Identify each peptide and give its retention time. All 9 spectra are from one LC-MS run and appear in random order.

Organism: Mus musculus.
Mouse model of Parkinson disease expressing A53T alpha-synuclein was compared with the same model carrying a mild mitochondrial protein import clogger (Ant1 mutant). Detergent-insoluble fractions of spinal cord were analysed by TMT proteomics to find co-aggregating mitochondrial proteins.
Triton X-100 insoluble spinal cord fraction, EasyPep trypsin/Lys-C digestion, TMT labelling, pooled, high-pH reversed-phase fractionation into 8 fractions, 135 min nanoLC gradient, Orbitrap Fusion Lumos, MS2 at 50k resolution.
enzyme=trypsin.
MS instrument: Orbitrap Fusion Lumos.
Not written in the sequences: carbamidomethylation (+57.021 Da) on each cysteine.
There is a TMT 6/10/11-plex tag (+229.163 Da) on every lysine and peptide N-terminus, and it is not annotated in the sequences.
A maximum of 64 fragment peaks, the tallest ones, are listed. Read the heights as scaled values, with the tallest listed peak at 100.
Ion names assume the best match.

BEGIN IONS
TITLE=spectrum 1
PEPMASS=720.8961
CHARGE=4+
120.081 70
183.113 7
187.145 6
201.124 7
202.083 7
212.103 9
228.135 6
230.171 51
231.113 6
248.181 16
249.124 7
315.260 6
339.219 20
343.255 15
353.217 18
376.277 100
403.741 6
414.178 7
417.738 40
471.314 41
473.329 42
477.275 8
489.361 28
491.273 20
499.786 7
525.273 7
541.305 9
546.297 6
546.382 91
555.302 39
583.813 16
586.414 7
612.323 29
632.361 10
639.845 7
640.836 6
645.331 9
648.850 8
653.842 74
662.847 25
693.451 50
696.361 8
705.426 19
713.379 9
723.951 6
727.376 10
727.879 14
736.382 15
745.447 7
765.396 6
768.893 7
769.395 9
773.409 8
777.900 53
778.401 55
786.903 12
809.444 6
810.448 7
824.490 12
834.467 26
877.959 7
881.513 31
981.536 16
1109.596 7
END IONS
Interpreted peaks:
376.277	y1
489.361	y2
546.382	y3
693.451	y4
824.490	y5
881.513	y6
343.255	b1
471.314	b2
705.426	b4
353.217	b4²⁺
834.467	b5
417.738	b5²⁺
981.536	b6
491.273	b6²⁺
1109.596	b7
555.302	b7²⁺
583.813	b8²⁺
612.323	b9²⁺
662.847	b10²⁺
736.382	b11²⁺
786.903	b12²⁺
546.297	b7-H2O²⁺
653.842	b10-H2O²⁺
727.376	b11-H2O²⁺
777.900	b12-H2O²⁺
877.959	b14-H2O²⁺
315.260	a1
183.113	internal IS-H2O
201.124	internal IS
202.083	internal SN
228.135	internal NL
231.113	internal TF-H2O
249.124	internal TF
414.178	internal HEF
120.081	Imm-F
230.171	intact tag
727.879	b11-H2O²⁺ 13C
778.401	b12-H2O²⁺ 13C
Plausible peptides:
- LQPHEFQGGTFTISNLGMFGIK 0.99
Recorded at 119.7 min

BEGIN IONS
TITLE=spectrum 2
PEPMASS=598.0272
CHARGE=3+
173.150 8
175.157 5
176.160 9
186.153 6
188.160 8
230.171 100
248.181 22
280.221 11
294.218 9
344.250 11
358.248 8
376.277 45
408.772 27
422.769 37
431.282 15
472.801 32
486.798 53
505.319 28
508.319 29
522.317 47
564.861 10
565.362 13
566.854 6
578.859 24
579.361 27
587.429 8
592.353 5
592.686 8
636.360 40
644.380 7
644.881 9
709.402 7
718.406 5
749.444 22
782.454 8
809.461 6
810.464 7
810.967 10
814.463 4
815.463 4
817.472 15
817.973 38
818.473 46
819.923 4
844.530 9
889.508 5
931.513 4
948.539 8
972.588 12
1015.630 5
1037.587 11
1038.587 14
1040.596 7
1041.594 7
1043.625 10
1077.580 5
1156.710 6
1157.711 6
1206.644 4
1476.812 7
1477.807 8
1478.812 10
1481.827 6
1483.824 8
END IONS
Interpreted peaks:
376.277	y1
505.319	y2
636.360	y3
749.444	y4
948.539	y6
1077.580	y7
587.429	b1
294.218	b1²⁺
358.248	b2²⁺
844.530	b3
422.769	b3²⁺
972.588	b4
486.798	b4²⁺
1043.625	b5
522.317	b5²⁺
1156.710	b6
578.859	b6²⁺
644.380	b7²⁺
931.513	y6-NH3
1015.630	a5
592.353	precursor-NH3³⁺
230.171	intact tag
579.361	b6²⁺ 13C
592.686	precursor-NH3³⁺ 13C
644.881	b7²⁺ 13C
1157.711	b6 13C
Plausible peptides:
- KQEQALMEK 0.99
Recorded at 64.8 min

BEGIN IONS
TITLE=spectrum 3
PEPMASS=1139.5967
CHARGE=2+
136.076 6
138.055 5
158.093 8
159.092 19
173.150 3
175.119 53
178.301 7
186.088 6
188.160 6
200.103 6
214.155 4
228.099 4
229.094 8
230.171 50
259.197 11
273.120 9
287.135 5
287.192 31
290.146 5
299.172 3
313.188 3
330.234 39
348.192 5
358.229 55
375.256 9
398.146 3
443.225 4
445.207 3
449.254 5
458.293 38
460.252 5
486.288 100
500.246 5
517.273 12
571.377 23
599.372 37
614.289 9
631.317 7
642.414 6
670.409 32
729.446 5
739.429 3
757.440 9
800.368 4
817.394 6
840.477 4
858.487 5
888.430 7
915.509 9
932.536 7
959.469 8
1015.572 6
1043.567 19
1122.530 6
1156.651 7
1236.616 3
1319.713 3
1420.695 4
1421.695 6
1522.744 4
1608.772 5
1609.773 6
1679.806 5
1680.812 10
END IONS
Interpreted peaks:
175.119	y1
290.146	y2
460.252	y4
517.273	y5
631.317	y6
817.394	y7
888.430	y8
959.469	y9
1122.530	y10
1420.695	y13
1608.772	y15
1679.806	y16
287.192	b1
358.229	b2
486.288	b3
599.372	b4
670.409	b5
757.440	b6
858.487	b7
915.509	b8
1043.567	b9
1156.651	b10
1319.713	b11
158.093	y1-NH3
273.120	y2-NH3
443.225	y4-NH3
500.246	y5-NH3
614.289	y6-NH3
800.368	y7-NH3
739.429	b6-H2O
840.477	b7-H2O
259.197	a1
330.234	a2
458.293	a3
571.377	a4
642.414	a5
729.446	a6
1015.572	a9
186.088	internal GQ
200.103	internal AQ
229.094	internal NGG
287.135	internal TGQ
299.172	internal GQL
313.188	internal AQI
348.192	internal LYA
136.076	Imm-Y
159.092	Imm-W
230.171	intact tag
1421.695	y13 13C
1609.773	y15 13C
Plausible peptides:
- GAQIASTGQLYAAWNGGLDR 0.99
Recorded at 101.0 min

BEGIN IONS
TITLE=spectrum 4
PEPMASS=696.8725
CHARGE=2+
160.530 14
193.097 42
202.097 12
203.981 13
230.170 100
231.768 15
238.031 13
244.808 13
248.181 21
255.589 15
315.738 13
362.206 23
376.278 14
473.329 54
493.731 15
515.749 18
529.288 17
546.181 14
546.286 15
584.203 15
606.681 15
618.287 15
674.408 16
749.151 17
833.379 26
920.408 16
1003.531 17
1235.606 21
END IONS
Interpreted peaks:
376.278	y1
473.329	y2
674.408	y4
1003.531	y7
618.287	b3
833.379	b5
920.408	b6
362.206	a1
230.170	intact tag
Plausible peptides:
- CNNTNSPK 0.99
Recorded at 21.7 min

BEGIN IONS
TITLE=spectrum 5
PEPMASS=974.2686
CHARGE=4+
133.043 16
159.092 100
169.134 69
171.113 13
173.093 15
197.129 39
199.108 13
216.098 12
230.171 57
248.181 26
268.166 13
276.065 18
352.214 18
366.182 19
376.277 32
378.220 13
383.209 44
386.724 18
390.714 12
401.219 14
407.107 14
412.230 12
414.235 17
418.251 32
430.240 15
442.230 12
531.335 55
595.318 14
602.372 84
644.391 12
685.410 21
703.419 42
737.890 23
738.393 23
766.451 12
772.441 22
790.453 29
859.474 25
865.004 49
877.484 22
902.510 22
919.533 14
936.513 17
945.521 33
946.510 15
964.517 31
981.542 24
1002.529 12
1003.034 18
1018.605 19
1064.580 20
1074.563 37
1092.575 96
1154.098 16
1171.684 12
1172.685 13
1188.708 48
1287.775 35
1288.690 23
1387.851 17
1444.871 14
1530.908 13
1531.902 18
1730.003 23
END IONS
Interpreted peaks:
376.277	y1
919.533	y5
1018.605	y6
1188.708	y8
1287.775	y9
644.391	y9²⁺
1530.908	y12
865.004	y14²⁺
1002.529	y16²⁺
1154.098	y19²⁺
418.251	b2
531.335	b3
602.372	b4
703.419	b5
790.453	b6
877.484	b7
964.517	b8
1092.575	b9
1288.690	b11
902.510	y5-NH3
1171.684	y8-NH3
936.513	y15-NH3²⁺
685.410	b5-H2O
772.441	b6-H2O
859.474	b7-H2O
946.510	b8-H2O
1074.563	b9-H2O
1064.580	a9
169.134	internal PV-CO
171.113	internal GL
173.093	internal AT
197.129	internal PV
199.108	internal PT
216.098	internal SQ
276.065	internal DC
383.209	internal PVW
401.219	internal WLT
407.107	internal MDC
442.230	internal PTSGV
133.043	Imm-C(cam)
159.092	Imm-W
230.171	intact tag
1003.034	y16²⁺ 13C
1172.685	y8-NH3 13C
1531.902	y12 13C
Plausible peptides:
- STLATSSSQPVWLTAMDCPTSGVVGLVNCLRK 0.99
Recorded at 126.4 min

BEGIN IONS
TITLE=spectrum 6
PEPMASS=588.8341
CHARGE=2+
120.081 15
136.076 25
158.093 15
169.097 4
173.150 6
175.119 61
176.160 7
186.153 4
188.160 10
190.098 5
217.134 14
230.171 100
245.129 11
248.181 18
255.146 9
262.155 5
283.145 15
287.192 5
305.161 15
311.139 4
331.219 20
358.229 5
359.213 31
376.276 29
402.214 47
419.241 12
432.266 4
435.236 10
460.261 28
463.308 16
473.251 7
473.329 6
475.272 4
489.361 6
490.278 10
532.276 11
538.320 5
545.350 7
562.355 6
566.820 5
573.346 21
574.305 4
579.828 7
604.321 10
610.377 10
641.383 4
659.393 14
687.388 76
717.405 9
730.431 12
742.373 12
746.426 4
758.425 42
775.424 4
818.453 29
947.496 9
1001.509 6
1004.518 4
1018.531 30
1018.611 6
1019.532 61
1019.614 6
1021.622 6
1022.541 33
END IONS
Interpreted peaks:
175.119	y1
419.241	y3
490.278	y4
604.321	y5
717.405	y6
818.453	y7
359.213	b1
460.261	b2
573.346	b3
687.388	b4
758.425	b5
158.093	y1-NH3
305.161	y2-NH3
402.214	y3-NH3
473.251	y4-NH3
331.219	a1
432.266	a2
545.350	a3
659.393	a4
730.431	a5
579.828	precursor-H2O²⁺
169.097	internal AP
217.134	internal PF-CO
245.129	internal PF
120.081	Imm-F
230.171	intact tag
Plausible peptides:
- ETINAPFR 0.99
Recorded at 65.6 min

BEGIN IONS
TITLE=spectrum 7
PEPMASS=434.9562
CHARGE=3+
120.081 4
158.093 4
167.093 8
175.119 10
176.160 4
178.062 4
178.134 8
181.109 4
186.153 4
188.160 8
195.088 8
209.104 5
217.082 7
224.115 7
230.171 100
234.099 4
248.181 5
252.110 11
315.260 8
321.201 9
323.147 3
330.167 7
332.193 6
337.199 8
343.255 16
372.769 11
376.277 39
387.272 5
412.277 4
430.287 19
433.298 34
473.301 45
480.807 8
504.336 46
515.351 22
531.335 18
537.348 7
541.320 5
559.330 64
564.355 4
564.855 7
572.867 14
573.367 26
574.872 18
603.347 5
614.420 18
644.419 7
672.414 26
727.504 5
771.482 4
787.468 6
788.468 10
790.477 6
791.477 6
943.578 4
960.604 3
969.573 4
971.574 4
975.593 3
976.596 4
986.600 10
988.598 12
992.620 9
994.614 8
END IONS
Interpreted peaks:
376.277	y1
372.769	y4²⁺
960.604	y6
480.807	y6²⁺
343.255	b1
430.287	b2
559.330	b3
672.414	b4
771.482	b5
515.351	y2-NH3
614.420	y3-NH3
727.504	y4-NH3
943.578	y6-NH3
412.277	b2-H2O
541.320	b3-H2O
315.260	a1
531.335	a3
644.419	a4
330.167	internal SEL
230.171	intact tag
Plausible peptides:
- LSELVRK 0.99
Recorded at 68.3 min

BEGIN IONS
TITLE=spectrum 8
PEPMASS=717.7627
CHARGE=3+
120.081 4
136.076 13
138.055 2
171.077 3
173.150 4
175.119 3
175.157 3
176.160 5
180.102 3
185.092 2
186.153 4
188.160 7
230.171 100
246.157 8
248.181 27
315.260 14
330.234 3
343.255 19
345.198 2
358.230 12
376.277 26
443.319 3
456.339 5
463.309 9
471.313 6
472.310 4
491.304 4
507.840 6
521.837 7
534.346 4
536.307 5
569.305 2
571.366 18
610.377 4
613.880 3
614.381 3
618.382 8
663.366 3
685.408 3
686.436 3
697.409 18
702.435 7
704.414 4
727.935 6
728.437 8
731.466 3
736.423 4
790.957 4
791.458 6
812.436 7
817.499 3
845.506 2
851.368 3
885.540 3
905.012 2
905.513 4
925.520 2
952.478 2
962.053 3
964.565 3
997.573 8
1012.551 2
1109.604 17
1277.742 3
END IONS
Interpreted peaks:
376.277	y1
463.309	y2
610.377	y3
697.409	y4
812.436	y5
925.520	y6
1012.551	y7
1109.604	y8
790.957	y10²⁺
905.012	y12²⁺
343.255	b1
456.339	b2
571.366	b3
685.408	b4
521.837	b5²⁺
613.880	b7²⁺
727.935	b9²⁺
315.260	a1
120.081	Imm-F
230.171	intact tag
614.381	b7²⁺ 13C
728.437	b9²⁺ 13C
791.458	y10²⁺ 13C
905.513	y12²⁺ 13C
Plausible peptides:
- IIDNKPSIDSFSK 0.99
Another precursor seems to contribute: QIFLGGVDK (2+), giving b2 471.313, y2 491.304, b3 618.382, y5 704.414, b4 731.466, y6 817.499, b6 845.506, y7 964.565
Recorded at 85.9 min

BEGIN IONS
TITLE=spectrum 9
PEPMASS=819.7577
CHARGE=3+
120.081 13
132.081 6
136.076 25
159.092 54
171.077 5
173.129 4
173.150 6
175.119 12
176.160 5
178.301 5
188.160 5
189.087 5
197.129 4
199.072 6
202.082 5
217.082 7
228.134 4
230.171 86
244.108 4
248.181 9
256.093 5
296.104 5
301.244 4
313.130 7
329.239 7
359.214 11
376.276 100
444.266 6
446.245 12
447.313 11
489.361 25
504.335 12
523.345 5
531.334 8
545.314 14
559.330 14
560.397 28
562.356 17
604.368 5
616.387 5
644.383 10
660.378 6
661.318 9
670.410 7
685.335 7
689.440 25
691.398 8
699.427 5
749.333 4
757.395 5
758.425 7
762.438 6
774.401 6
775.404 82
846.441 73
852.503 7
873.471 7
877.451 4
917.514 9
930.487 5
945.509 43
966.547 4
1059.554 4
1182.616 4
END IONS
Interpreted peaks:
376.276	y1
489.361	y2
560.397	y3
689.440	y4
852.503	y5
966.547	y6
1182.616	y8
359.214	b1
446.245	b2
559.330	b3
660.378	b4
775.404	b5
846.441	b6
945.509	b7
757.395	b5-H2O
531.334	a3
917.514	a7
189.087	internal TD-CO
199.072	internal TD-H2O
202.082	internal SN
217.082	internal TD
244.108	internal WG
136.076	Imm-Y
159.092	Imm-W
230.171	intact tag
Plausible peptides:
- ESITDAVWGSESNYEAIK 0.99
Recorded at 104.6 min